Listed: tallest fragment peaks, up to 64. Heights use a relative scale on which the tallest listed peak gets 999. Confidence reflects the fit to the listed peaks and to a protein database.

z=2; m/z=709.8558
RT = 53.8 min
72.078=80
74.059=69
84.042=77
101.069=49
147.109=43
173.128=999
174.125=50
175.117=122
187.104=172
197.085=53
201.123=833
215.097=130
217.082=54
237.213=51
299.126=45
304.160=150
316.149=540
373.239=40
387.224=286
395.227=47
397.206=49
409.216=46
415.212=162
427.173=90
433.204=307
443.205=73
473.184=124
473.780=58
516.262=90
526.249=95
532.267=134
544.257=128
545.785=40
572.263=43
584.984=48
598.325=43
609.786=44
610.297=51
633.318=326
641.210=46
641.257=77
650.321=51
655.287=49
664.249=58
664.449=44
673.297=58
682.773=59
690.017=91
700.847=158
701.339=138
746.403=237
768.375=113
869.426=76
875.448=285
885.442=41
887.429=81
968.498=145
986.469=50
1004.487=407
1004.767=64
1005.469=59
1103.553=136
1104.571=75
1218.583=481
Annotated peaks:
ion	m/z
y1 +R	175.117
y2 +E	304.160
y3 +E	433.204
y4 +V	532.267
y5 +T	633.318
y6 +L	746.403
y7 +E	875.448
y8 +E	1004.487
y9 +V	1103.553
y10 +D	1218.583
y10^2	609.786
b2 +TV	201.123
b3 +D	316.149
b4 +V	415.212
b5 +E	544.257
b6 +E	673.297
b8 +LT	887.429
y8-H2O	986.469
y11-H2O^2	650.321
b4-H2O	397.206
b5-H2O	526.249
b6-H2O	655.287
b7-H2O	768.375
b8-H2O	869.426
b9-H2O	968.498
a1	74.059
a2	173.128
a4	387.224
a5	516.262
precursor-H2O^2	700.847
precursor-NH3^2	701.339
DVEE internal	473.184
Imm-V	72.078
Rank 1: TVDVEELTVEER
How sure: 99%
Formula: C59H99N15O25; Error: +2.4 ppm; Explained intensity: 79%; Bonds covered: 10 of 11; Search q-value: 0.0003; Protein: 14-3-3 protein 4 (L484_008661, W9RXJ7); Measured neutral mass: 1417.697 Da; Stretches of unproven order: T1-V2

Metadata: The sample material stems from Morus alba. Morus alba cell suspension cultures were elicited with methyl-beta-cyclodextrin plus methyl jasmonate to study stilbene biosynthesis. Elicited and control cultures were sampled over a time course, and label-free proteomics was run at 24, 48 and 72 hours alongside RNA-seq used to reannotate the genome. The sample: material: suspension culture cells; extract: total protein, phenol extraction, tryptic digest. Proteins were digested with trypsin. The spectra come from 6550 iFunnel Q-TOF LC/MS, and fragmentation was by CID.